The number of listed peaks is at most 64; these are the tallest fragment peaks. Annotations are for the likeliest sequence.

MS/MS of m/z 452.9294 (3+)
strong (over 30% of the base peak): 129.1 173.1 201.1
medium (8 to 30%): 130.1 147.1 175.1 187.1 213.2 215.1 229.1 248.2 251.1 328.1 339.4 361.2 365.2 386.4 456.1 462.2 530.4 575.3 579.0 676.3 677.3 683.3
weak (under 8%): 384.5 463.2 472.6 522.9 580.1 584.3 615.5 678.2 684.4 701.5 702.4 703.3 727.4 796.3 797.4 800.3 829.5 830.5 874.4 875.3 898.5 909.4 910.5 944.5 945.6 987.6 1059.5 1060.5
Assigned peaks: 129.1 [y1-18]; 147.1 [y1]; 173.1 [a2]; 201.1 [b2]; 248.2 [y2]; 361.2 [y3]; 386.4 [y10(3+)]; 530.4 [y9(2+)]; 579.0 [y10(2+)]; 701.5 [y6]; 829.5 [y7]; 944.5 [y8]; 945.6 [y8 M+1]; 1059.5 [y9]
Proposed sequence: SLPDDKQVILTK [99%]
Precursor error: +0.3 ppm
Explained intensity: 48%
Backbone bonds with an ion: 8 of 11
From protein: V-type proton ATPase subunit H (atp6v1h.L, Q5BIX5)
Position in protein: 53-64
Protein's organism: Xenopus laevis
Neutral mass: 1355.766 Da

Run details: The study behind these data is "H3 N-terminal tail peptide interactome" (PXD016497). Source organism: Xenopus laevis. Experimental condition: material: egg extract; extract: biotinylated H3.3 N-terminal tail peptide pull-down, streptavidin beads. The proteins had been digested by trypsin. The peptide ions were fragmented by HCD; the mass spectrometer was Orbitrap Fusion. MS2 resolution: low (0.5 m/z tolerance).